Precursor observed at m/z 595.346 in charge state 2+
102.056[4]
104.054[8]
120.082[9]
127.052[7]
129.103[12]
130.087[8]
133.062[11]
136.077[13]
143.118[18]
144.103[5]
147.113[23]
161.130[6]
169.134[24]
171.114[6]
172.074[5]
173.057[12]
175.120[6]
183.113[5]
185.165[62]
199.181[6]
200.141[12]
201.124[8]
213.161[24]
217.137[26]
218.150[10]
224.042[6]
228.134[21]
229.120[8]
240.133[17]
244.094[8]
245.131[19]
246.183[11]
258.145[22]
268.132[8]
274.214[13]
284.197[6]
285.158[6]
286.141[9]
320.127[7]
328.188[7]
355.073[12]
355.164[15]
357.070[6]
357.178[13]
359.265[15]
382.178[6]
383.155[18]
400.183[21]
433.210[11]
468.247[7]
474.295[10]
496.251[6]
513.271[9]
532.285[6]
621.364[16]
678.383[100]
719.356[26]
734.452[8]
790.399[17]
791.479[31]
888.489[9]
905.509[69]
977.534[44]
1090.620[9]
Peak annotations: 185.165 is a2 | 977.534 is y8 | 213.161 is b2 | 147.113 is y1 | 621.364 is y5 | 357.178 is int. LDQ | 129.103 is y1-H2O | 474.295 is y4 | 1090.620 is y9 | 120.082 is Imm-F | 734.452 is y6 | 130.087 is y1-NH3 | 328.188 is b3
Putative peptide: VLDQLFAE[+14.0157]LK, 0.35; else VLDQLFAELK[+14.0157], 0.15
The fragments leave the site open.

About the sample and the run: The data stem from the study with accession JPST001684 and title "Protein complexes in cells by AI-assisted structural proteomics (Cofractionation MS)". This sample is of Bacillus subtilis subsp. subtilis str. 168 origin. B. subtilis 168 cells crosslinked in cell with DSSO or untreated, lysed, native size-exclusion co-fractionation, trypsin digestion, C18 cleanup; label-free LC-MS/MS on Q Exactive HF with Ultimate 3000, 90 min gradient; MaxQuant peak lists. Recorded for this sample: strain: 168. Digestion was done with trypsin.